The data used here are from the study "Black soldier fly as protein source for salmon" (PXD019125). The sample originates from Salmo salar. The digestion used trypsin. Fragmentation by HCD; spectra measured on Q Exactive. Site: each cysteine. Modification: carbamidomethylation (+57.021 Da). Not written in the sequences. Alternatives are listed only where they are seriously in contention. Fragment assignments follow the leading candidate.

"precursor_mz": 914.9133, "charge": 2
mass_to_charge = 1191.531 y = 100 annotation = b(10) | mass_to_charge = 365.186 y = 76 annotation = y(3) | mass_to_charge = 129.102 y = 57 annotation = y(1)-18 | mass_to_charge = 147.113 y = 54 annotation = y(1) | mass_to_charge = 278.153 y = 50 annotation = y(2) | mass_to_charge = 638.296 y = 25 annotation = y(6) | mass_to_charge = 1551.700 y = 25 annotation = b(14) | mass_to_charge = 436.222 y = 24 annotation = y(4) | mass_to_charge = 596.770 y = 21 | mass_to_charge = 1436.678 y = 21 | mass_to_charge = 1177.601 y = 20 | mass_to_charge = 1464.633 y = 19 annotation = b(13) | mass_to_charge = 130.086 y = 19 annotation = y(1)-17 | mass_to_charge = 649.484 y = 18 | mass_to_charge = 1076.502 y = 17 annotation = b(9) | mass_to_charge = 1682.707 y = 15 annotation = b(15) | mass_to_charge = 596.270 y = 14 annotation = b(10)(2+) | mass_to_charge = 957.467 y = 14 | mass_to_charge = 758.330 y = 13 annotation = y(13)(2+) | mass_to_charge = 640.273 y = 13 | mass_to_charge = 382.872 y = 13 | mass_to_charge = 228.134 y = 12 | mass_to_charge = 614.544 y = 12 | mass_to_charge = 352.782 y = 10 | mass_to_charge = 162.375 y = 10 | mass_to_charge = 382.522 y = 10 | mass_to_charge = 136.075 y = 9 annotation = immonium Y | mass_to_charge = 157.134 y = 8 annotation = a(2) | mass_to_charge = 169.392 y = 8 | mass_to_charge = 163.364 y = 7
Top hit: LAEQAERYDDMAASMK
Chance of being right: 0.90
Modified residues: none
Formula: C75H121N21O28S2
Calculated mass: 1827.8131 Da
Precursor error: -0.6 ppm
Share of listed intensity explained: 73%
Backbone bonds with an ion: 7 of 15